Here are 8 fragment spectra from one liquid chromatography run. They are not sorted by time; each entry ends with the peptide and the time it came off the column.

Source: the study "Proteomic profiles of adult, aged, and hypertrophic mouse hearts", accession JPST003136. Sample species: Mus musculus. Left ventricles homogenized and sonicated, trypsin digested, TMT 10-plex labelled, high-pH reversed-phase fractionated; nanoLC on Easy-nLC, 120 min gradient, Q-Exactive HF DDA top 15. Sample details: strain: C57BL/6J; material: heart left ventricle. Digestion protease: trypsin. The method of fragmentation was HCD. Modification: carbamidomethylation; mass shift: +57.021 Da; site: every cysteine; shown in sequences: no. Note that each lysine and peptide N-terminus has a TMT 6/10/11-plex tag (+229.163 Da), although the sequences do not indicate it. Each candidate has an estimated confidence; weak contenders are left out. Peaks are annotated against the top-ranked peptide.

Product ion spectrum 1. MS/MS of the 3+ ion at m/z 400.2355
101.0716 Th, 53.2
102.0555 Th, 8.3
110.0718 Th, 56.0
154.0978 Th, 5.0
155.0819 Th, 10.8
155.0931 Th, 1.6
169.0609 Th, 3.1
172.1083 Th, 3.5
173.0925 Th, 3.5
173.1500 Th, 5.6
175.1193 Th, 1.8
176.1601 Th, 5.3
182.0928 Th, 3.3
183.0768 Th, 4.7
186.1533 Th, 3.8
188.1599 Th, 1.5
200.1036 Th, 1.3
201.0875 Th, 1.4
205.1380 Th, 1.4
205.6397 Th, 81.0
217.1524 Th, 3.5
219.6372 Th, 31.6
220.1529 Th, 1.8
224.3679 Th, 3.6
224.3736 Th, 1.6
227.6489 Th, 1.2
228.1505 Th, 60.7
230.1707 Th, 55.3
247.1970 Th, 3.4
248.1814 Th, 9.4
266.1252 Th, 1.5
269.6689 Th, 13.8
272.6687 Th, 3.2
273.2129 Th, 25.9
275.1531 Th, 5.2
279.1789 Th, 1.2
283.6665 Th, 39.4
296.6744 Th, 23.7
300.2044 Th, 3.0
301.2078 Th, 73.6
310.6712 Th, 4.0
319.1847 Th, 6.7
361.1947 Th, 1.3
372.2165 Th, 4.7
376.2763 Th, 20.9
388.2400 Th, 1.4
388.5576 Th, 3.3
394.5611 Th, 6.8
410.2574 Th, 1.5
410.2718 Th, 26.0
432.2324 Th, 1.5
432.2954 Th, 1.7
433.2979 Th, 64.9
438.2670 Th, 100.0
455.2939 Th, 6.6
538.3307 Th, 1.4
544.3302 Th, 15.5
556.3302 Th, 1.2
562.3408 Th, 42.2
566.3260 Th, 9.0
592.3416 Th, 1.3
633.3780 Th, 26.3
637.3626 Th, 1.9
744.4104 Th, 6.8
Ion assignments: y1 +K at 376.2763 | y2 +G at 433.2979 | y2++ at 217.1524 | y3 +E at 562.3408 | y4 +A at 633.3780 | b1 +A at 301.2078 | b2 +H at 438.2670 | b2++ at 219.6372 | b3 +Q at 566.3260 | b3++ at 283.6665 | b4 +A at 637.3626 | b4++ at 319.1847 | y3-H2O at 544.3302 | y3-H2O++ at 272.6687 | y5-NH3 at 744.4104 | y5-H2O++ at 372.2165 | b3-NH3++ at 275.1531 | b4-NH3++ at 310.6712 | a1 at 273.2129 | a2 at 410.2718 | a3 at 538.3307 | precursor-NH3+++ at 394.5611 | internal QA-CO at 172.1083 | internal AE-CO at 173.0925 | internal AE-H2O at 183.0768 | internal QA at 200.1036 | internal AE at 201.0875 | internal HQ at 266.1252 | immonium Q at 101.0716 | immonium E at 102.0555 | immonium H at 110.0718 | intact tag at 230.1707
Top hit: AHQAEGK - confident, 99%
Retention time: 14.6 min

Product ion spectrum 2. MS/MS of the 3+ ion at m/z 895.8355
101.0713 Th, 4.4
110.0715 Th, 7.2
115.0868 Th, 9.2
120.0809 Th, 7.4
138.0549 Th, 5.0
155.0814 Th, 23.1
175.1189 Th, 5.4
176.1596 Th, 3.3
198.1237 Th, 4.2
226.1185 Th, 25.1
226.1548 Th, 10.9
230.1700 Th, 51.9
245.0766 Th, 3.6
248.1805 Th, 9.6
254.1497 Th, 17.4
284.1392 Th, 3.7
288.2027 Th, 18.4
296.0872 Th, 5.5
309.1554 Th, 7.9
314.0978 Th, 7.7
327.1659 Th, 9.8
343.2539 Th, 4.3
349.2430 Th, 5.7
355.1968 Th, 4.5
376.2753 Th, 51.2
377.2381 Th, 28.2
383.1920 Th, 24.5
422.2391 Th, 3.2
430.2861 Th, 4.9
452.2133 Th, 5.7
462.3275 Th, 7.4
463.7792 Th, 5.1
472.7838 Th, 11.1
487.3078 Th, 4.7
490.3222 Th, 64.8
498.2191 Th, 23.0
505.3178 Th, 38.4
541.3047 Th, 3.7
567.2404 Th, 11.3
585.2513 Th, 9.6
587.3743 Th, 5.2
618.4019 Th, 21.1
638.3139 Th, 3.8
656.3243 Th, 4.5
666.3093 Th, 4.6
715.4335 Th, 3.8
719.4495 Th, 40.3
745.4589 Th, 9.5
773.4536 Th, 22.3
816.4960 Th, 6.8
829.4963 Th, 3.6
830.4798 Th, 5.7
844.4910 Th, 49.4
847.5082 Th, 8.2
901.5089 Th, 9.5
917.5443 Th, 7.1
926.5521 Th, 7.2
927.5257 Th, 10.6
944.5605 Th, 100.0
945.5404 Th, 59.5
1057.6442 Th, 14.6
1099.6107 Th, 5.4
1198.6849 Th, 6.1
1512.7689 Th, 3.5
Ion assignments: y1 +K at 376.2753 | y2 +E at 505.3178 | y3 +L at 618.4019 | y4 +T at 719.4495 | y5 +Q at 847.5082 | y6 +P at 944.5605 | y6++ at 472.7838 | y7 +L at 1057.6442 | b1 +F at 377.2381 | b2 +L at 490.3222 | b3 +P at 587.3743 | b4 +W at 773.4536 | b5 +A at 844.4910 | b6 +T at 945.5404 | b8 +PG at 1099.6107 | b9 +V at 1198.6849 | y2-H2O at 487.3078 | y5-H2O at 829.4963 | y5-NH3 at 830.4798 | y6-H2O at 926.5521 | y6-H2O++ at 463.7792 | b6-H2O at 927.5257 | a1 at 349.2430 | a2 at 462.3275 | a4 at 745.4589 | a5 at 816.4960 | a6 at 917.5443 | internal PG at 155.0814 | internal PQ-CO at 198.1237 | internal PQ at 226.1185 | internal ED at 245.0766 | internal PGV at 254.1497 | internal PW at 284.1392 | internal PQT-H2O at 309.1554 | internal PQT at 327.1659 | internal TPGV at 355.1968 | internal PGVE at 383.1920 | internal PGVED at 498.2191 | internal PGVEDS at 585.2513 | immonium Q at 101.0713 | immonium F at 120.0809 | intact tag at 230.1700
Top hit: FLPWATPGVEDSVLPQTLEK - confident, 99%
Retention time: 86.8 min

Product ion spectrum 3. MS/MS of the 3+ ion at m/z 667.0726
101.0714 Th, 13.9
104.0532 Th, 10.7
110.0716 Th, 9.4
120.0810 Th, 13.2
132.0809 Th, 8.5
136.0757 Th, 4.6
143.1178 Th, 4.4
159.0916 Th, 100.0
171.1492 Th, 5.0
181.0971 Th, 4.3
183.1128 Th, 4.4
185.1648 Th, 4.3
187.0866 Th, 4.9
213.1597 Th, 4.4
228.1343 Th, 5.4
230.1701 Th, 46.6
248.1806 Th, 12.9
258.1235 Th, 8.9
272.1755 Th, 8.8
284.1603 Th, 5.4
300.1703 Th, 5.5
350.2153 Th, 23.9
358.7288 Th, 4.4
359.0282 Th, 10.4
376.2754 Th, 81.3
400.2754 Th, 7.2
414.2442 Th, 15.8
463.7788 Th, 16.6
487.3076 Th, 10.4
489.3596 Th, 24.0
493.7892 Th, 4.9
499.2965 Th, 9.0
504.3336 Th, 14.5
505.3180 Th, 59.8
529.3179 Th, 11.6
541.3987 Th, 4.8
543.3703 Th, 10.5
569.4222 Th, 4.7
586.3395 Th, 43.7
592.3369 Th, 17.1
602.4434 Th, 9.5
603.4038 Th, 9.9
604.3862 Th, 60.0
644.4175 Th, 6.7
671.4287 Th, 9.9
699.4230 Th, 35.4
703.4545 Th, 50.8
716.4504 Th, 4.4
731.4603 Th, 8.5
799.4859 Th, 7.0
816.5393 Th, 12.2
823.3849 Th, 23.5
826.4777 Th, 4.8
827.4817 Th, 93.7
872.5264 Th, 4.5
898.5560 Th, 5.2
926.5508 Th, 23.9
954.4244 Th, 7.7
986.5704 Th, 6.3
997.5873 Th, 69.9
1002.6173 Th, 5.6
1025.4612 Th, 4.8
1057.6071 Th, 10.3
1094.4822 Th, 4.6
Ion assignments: y1 +K at 376.2754 | y2 +E at 505.3180 | y3 +V at 604.3862 | y4 +V at 703.4545 | y5 +L at 816.5393 | y6 +W at 1002.6173 | b2 +GL at 400.2754 | b3 +E at 529.3179 | b4 +G at 586.3395 | b5 +L at 699.4230 | b6 +Q at 827.4817 | b7 +V at 926.5508 | b8 +A at 997.5873 | y2-H2O at 487.3076 | a5 at 671.4287 | a6 at 799.4859 | a7 at 898.5560 | internal LV-CO at 185.1648 | internal LV at 213.1597 | internal QV at 228.1343 | internal AW at 258.1235 | internal WL-CO at 272.1755 | internal WL at 300.1703 | immonium Q at 101.0714 | immonium W at 159.0916 | intact tag at 230.1701
Top hit: GLEGLQVAWLVVEK - confident, 99%
Retention time: 86.3 min

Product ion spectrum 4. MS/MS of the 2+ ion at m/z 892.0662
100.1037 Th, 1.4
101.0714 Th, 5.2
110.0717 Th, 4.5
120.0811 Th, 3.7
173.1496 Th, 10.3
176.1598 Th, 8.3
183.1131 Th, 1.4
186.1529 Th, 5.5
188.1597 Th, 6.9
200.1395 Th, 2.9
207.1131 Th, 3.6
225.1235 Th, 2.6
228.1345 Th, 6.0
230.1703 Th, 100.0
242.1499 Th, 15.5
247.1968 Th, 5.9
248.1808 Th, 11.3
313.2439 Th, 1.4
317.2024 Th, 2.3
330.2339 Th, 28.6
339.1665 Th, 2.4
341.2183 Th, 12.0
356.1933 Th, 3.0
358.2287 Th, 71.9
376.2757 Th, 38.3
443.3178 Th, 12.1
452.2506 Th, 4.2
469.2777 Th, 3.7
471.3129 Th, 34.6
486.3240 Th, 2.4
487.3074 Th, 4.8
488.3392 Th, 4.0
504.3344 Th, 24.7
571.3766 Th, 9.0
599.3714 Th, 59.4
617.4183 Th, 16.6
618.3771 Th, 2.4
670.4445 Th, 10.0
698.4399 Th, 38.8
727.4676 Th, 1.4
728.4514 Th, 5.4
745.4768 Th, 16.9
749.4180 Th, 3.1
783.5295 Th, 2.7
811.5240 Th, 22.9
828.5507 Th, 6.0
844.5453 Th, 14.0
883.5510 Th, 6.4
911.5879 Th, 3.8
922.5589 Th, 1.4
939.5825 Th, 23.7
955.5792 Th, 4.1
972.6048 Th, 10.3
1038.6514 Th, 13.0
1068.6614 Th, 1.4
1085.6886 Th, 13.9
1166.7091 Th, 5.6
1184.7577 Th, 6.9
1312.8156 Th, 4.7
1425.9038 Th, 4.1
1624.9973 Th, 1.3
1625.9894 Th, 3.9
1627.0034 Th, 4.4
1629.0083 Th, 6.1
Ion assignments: y1 +K at 376.2757 | y2 +Q at 504.3344 | y3 +L at 617.4183 | y4 +Q at 745.4768 | y5 +V at 844.5453 | y6 +Q at 972.6048 | y7 +L at 1085.6886 | y8 +V at 1184.7577 | y9 +Q at 1312.8156 | y10 +I at 1425.9038 | b1 +Q at 358.2287 | b2 +I at 471.3129 | b3 +Q at 599.3714 | b4 +V at 698.4399 | b5 +L at 811.5240 | b6 +Q at 939.5825 | b7 +V at 1038.6514 | b8 +Q at 1166.7091 | y2-H2O at 486.3240 | y2-NH3 at 487.3074 | y4-H2O at 727.4676 | y4-NH3 at 728.4514 | y6-NH3 at 955.5792 | y7-NH3 at 1068.6614 | b6-NH3 at 922.5589 | a1 at 330.2339 | a2 at 443.3178 | a3 at 571.3766 | a4 at 670.4445 | a5 at 783.5295 | a6 at 911.5879 | precursor-NH3++ at 883.5510 | internal QV-CO at 200.1395 | internal QV at 228.1345 | internal IQ at 242.1499 | internal IQV at 341.2183 | internal QVQ at 356.1933 | internal QVLQ at 469.2777 | immonium Q at 101.0714 | intact tag at 230.1703
Top hit: QIQVLQVQLQK - confident, 99%
Retention time: 60.2 min

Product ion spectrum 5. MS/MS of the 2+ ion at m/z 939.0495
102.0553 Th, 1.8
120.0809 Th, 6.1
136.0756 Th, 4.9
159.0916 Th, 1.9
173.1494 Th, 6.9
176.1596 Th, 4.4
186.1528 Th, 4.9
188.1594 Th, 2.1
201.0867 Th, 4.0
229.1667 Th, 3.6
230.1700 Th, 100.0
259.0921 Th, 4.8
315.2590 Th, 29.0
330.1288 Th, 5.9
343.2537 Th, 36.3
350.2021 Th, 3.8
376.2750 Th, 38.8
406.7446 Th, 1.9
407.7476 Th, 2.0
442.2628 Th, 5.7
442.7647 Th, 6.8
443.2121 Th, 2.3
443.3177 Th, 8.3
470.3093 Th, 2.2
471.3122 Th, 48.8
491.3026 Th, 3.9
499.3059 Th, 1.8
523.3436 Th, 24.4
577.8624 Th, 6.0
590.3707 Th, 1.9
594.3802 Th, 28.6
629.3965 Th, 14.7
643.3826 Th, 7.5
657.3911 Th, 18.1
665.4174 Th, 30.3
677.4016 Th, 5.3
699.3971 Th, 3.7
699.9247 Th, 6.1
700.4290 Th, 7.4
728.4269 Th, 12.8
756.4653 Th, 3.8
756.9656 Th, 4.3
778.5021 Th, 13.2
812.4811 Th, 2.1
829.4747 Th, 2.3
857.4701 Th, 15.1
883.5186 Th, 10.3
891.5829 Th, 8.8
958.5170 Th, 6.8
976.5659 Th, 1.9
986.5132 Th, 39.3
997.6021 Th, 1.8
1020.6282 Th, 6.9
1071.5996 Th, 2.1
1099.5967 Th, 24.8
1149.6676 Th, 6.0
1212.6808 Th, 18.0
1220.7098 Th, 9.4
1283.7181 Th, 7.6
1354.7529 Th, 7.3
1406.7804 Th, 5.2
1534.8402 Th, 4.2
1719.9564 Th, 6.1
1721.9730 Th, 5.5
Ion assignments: y1 +K at 376.2750 | y2 +F at 523.3436 | y3 +A at 594.3802 | y4 +A at 665.4174 | y5 +I at 778.5021 | y6 +L at 891.5829 | y7 +E at 1020.6282 | y8 +E at 1149.6676 | y9 +A at 1220.7098 | y10 +W at 1406.7804 | y11 +Q at 1534.8402 | b1 +I at 343.2537 | b2 +Q at 471.3122 | b3 +W at 657.3911 | b4 +A at 728.4269 | b5 +E at 857.4701 | b6 +E at 986.5132 | b7 +L at 1099.5967 | b8 +I at 1212.6808 | b9 +A at 1283.7181 | b10 +A at 1354.7529 | a1 at 315.2590 | a2 at 443.3177 | a3 at 629.3965 | a4 at 700.4290 | a5 at 829.4747 | a6 at 958.5170 | a7 at 1071.5996 | internal AE at 201.0867 | internal EE at 259.0921 | internal AEE at 330.1288 | internal AEEL at 443.2121 | immonium E at 102.0553 | immonium F at 120.0809 | immonium W at 159.0916 | intact tag at 230.1700
Top hit: IQWAEELIAAFK - confident, 99%
Retention time: 97.5 min

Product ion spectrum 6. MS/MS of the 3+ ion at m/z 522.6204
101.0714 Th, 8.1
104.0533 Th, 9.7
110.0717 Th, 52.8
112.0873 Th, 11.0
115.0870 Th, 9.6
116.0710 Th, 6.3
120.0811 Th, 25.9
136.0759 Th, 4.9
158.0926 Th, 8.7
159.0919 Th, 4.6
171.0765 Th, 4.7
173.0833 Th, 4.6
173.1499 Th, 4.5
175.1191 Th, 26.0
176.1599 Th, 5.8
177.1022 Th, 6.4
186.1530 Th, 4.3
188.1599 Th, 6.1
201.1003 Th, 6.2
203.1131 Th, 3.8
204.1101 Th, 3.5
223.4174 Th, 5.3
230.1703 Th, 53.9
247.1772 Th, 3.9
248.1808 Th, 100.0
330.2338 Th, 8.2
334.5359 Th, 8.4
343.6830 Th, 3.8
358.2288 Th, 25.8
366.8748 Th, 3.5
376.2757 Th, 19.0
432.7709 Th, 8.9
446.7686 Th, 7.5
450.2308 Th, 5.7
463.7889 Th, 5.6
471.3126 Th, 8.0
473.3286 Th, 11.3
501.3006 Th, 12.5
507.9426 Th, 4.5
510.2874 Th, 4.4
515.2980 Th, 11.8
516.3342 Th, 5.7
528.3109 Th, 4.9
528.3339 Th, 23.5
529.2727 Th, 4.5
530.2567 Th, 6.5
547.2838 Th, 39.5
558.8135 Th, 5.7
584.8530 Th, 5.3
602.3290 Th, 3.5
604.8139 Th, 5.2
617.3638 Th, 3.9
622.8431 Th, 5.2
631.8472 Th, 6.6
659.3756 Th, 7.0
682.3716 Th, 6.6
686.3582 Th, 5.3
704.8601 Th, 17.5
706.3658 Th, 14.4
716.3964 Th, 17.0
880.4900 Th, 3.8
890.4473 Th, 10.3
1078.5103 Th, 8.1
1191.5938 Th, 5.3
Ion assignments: y1 +R at 175.1191 | y4 +SST at 450.2308 | y5 +P at 547.2838 | y11++ at 604.8139 | b1 +Q at 358.2288 | b2 +I at 471.3126 | b3 +G at 528.3339 | b4 +M at 659.3756 | b5 +G at 716.3964 | b7++ +FR at 510.2874 | b8++ +P at 558.8135 | b9++ +S at 602.3290 | y1-NH3 at 158.0926 | y5-H2O at 529.2727 | y5-NH3 at 530.2567 | y6-NH3 at 686.3582 | y6-NH3++ at 343.6830 | y8-NH3 at 890.4473 | y10-NH3 at 1078.5103 | y11-NH3 at 1191.5938 | a1 at 330.2338 | immonium Q at 101.0714 | immonium M at 104.0533 | immonium R-NH3 at 112.0873 | immonium F at 120.0811 | intact tag at 230.1703
Top hit: QIGMGFRPSSTR - confident, 99%
Retention time: 34.7 min

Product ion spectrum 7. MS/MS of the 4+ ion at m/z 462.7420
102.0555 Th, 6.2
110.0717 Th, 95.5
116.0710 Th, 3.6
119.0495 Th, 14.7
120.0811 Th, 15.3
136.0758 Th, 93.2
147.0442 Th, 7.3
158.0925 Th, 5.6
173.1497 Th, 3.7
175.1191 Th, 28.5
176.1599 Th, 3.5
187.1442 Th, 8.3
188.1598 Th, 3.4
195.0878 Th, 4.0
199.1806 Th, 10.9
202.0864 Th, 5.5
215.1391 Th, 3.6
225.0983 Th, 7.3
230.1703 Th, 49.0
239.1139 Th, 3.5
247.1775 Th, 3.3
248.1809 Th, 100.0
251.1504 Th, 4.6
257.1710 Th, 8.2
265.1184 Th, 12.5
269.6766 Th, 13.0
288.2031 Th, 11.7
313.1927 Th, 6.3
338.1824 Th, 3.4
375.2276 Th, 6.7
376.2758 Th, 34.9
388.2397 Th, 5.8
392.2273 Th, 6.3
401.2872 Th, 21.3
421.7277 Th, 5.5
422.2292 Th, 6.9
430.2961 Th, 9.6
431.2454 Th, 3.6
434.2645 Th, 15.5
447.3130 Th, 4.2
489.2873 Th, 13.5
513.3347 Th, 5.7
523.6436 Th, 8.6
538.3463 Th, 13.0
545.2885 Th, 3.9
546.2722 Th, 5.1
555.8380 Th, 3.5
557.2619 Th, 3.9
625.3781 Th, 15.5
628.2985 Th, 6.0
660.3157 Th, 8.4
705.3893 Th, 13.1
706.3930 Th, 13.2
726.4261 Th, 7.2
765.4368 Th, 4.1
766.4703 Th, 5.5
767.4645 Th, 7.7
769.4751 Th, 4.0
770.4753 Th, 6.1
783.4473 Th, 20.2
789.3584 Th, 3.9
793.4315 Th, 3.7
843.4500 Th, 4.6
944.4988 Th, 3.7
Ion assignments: y1 +R at 175.1191 | y2 +L at 288.2031 | y3 +L at 401.2872 | y4 +H at 538.3463 | y4++ at 269.6766 | y5 +S at 625.3781 | y5++ at 313.1927 | y6 +T at 726.4261 | y7 +G at 783.4473 | y7++ at 392.2273 | y1-NH3 at 158.0925 | y7-H2O at 765.4368 | internal SH at 225.0983 | internal HL at 251.1504 | internal SHL at 338.1824 | immonium E at 102.0555 | immonium H at 110.0717 | immonium Y at 136.0758 | intact tag at 230.1703
Top hit: YEDSNNLGTSHLLR - confident, 99%
Retention time: 32.6 min

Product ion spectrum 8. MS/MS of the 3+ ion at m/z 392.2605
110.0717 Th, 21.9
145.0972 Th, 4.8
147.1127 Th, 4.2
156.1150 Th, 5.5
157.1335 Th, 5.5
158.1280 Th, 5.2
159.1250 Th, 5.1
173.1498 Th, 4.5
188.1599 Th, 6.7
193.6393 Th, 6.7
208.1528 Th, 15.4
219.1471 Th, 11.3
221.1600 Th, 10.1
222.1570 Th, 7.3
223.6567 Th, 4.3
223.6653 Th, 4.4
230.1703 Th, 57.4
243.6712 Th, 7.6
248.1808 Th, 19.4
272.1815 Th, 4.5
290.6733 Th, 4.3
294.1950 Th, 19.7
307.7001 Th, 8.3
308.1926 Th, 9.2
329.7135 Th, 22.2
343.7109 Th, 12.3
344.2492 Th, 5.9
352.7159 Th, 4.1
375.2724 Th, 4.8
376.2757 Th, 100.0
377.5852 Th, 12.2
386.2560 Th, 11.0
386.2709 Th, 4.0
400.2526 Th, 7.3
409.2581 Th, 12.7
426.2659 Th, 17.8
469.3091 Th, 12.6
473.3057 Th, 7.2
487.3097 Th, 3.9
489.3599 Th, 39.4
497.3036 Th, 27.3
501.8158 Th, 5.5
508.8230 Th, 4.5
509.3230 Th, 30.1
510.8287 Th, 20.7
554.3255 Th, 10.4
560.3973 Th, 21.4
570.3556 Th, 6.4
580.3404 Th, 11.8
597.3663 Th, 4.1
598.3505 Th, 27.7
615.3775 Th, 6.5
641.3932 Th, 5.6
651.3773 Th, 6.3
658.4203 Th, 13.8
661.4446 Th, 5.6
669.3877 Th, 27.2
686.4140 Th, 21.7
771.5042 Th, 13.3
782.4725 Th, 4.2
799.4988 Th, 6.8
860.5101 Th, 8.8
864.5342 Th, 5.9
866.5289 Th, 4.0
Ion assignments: y1 +K at 376.2757 | y2 +I at 489.3599 | y3 +A at 560.3973 | y4 +T at 661.4446 | b1 +R at 386.2709 | b1++ at 193.6393 | b4 +GAT at 615.3775 | b4++ at 308.1926 | b5 +A at 686.4140 | b5++ at 343.7109 | b6 +I at 799.4988 | b6++ at 400.2526 | b2-NH3 at 426.2659 | b3-NH3 at 497.3036 | b4-H2O at 597.3663 | b4-NH3 at 598.3505 | b5-NH3 at 669.3877 | b6-NH3 at 782.4725 | a5 at 658.4203 | a6 at 771.5042 | precursor-H2O+++ at 386.2560 | intact tag at 230.1703
Top hit: RGATAIK - confident, 98%
Retention time: 22.4 min